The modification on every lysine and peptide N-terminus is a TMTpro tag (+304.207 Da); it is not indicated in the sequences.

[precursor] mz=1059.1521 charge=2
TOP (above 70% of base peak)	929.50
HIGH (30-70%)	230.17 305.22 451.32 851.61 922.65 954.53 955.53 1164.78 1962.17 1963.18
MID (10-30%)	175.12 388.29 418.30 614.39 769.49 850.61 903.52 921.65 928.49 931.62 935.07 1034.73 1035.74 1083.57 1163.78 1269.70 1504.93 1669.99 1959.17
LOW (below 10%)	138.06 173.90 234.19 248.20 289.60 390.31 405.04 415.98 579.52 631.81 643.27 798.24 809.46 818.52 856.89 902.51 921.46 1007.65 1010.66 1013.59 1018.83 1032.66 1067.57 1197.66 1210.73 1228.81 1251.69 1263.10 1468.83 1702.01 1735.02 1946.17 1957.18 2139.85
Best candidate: LKAIEPNEYK
Certainty: almost certain, 99%
Modified residues: only the fixed ones; Elemental formula: C79[13C]21H164N16[15N]6O26; Calculated monoisotopic mass: 2116.2714 Da; Error: +8.6 ppm; Explained intensity: 23%; Protein's organism: Mus musculus; Precursor neutral mass: 2116.290 Da; Residues the ladder does not order: P6-E8
Peak annotations: cleaved tag (305.22), a1 (390.31), b1 (418.30), y1 (451.32), y2 (614.39), b2 (850.61), b3 (921.65), y5 (954.53), b4 (1034.73), y6 (1083.57), b5 (1163.78)

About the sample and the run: Taxonomy: Mus musculus. Sample conditions: run type: fraction series; material: neocortex; fraction: basic pH fraction 20. Digestion of the proteins employed trypsin. Mass spectrometer Orbitrap Exploris 480, fragmentation HCD.